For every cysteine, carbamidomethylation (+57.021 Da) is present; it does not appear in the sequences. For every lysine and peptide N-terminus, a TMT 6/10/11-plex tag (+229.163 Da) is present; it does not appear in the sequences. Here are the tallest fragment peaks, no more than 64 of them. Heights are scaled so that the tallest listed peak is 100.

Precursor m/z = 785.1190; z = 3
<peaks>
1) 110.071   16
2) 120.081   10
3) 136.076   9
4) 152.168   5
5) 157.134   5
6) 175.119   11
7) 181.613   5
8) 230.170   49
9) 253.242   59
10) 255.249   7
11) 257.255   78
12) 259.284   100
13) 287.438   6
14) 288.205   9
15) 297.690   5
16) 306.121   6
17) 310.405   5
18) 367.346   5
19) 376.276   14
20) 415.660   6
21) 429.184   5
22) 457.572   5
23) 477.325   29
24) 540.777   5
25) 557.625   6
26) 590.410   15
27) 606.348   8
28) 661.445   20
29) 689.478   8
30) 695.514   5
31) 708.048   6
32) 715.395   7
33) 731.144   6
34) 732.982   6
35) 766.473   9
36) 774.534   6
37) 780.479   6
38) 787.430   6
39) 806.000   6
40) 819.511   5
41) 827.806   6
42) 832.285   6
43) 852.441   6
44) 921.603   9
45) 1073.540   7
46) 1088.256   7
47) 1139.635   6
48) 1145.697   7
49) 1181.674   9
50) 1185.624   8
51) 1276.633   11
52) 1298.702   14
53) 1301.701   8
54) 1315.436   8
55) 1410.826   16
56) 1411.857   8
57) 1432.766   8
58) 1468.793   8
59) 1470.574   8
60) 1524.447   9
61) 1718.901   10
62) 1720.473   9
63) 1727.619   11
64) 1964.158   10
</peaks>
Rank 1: ENKNVEEMFLAITK (99%)
PTMs: only the fixed ones; Molecular formula: C97[13C]12H180N21[15N]3O30S; Error: +0.9 ppm; From protein: Ras-related protein Rab-35 (MGAL_10B049408, A0A8B6G941); Position in protein: 153-166; Organism: Mytilus galloprovincialis
Assignments: imm F 120.081, tag ion 230.170, y1 376.276, y2 477.325, y3 590.410, y4 661.445, y5 774.534, y6 921.603, y8 1181.674, b7 1301.701, b8 1432.766

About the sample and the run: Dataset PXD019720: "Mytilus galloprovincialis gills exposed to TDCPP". Source species: Mytilus galloprovincialis. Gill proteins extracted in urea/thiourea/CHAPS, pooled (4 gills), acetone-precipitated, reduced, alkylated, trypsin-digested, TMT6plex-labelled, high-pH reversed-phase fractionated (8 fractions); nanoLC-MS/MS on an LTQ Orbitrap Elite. Experimental condition: run type: fraction series; material: gills; mixed conditions: control, solvent control (acetone) and TDCPP 10 µg/L at 7 and 28 days; extract: high pH reversed-phase peptide fraction; fraction: fraction 6. enzyme=trypsin. Run on LTQ Orbitrap Elite.